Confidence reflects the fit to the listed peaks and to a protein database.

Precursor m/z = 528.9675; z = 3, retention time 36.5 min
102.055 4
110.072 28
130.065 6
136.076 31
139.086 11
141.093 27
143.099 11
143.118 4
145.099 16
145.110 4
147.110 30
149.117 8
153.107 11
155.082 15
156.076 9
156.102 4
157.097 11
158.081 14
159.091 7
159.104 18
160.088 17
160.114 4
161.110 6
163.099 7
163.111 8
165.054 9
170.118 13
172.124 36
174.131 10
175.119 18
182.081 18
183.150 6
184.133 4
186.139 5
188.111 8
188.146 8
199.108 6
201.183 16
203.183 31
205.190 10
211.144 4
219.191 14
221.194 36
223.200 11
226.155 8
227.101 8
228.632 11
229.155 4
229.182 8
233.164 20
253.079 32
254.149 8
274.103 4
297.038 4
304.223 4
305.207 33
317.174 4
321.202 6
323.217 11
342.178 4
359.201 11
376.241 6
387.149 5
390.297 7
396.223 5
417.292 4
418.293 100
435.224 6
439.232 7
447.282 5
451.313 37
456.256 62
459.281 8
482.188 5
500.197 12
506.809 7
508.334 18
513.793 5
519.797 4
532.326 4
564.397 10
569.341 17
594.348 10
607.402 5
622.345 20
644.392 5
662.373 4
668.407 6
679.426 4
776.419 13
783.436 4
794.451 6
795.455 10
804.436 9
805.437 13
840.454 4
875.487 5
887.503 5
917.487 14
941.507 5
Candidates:
#1 (itraq8)-IPETGDVLPPSR [0.99]
Theoretical neutral mass: 1583.8826 Da
Error: -1.2 ppm
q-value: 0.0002
Taxon: Penaeus vannamei
Precursor neutral mass: 1583.881 Da
Order not fixed by the main ion series: P2-E3, P10-S11
Peak labels: 175.119 = y1, 359.201 = y3, 456.256 = y4, 228.632 = y4++, 569.341 = y5, 668.407 = y6, 783.436 = y7, 840.454 = y8, 941.507 = y9, 418.293 = b1, 644.392 = b3, 917.487 = b6, 342.178 = y3-NH3, 439.232 = y4-NH3, 390.297 = a1, 274.103 = int TGD, 500.197 = int PETGD, 102.055 = immonium E

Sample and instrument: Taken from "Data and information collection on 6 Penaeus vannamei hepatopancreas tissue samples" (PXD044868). Source species: Penaeus vannamei. Sample conditions: material: hepatopancreas; treatment: white spot syndrome virus infection; time: 12 h post infection. Proteolytic enzyme: trypsin. The data come from Q Exactive HF.